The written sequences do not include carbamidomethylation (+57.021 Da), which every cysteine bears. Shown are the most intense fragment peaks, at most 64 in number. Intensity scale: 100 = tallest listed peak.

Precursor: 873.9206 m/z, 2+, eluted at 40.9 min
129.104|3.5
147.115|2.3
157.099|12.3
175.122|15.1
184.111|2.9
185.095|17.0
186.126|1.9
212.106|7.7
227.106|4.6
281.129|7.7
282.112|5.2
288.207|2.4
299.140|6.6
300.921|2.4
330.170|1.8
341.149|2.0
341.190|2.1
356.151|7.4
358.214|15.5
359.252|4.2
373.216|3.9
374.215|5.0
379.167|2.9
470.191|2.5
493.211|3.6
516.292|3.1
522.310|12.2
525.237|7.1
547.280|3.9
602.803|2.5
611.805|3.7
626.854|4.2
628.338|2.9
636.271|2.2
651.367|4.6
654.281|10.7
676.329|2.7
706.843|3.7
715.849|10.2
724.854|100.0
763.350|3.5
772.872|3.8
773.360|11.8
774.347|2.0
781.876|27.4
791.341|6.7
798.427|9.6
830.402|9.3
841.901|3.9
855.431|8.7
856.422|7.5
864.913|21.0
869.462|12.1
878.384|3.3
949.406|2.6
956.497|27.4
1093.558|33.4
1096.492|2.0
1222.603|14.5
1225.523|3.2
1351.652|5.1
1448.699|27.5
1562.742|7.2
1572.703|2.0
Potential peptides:
1. SPNPEEHSAFEYAIR (confidence 0.99)
Mods: none; Elemental formula: C77H111N21O26; Precursor mass error: +14.7 ppm; Matched intensity: 85%; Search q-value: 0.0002; Stretches of unproven order: Y12-A13
Peak labels:
* 157.10 = a2
* 175.12 = y1
* 184.11 = internal PN-CO
* 185.10 = b2
* 212.11 = internal PN
* 227.11 = internal PE
* 281.13 = b3-H2O
* 282.11 = b3-NH3
* 288.21 = y2
* 299.14 = b3
* 341.15 = internal NPE
* 356.15 = internal PEE
* 379.17 = b4-NH3
* 470.19 = internal NPEE
* 493.21 = internal PEEH
* 522.31 = y4
* 525.24 = b5
* 547.28 = y9++
* 602.80 = y10-H2O++
* 611.81 = y10++
* 636.27 = b6-H2O
* 654.28 = b6
* 676.33 = y11++
* 715.85 = y12-H2O++
* 724.85 = y12++
* 763.35 = a7
* 772.87 = y13-H2O++
* 773.36 = y13-NH3++
* 781.88 = y13++
* 791.34 = b7
* 798.43 = y6
* 830.40 = y14++
* 864.91 = prec-H2O++
* 869.46 = y7
* 878.38 = b8
* 949.41 = b9
* 956.50 = y8
* 1093.56 = y9
* 1096.49 = b10
* 1222.60 = y10
* 1225.52 = b11
* 1351.65 = y11
* 1448.70 = y12
* 1562.74 = y13

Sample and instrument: Experimental condition: material: bacterial cells; medium: meat simulation medium; time: exponential growth phase. The enzyme used for digestion was trypsin. Instrument: Q Exactive HF-X (fragmentation by HCD).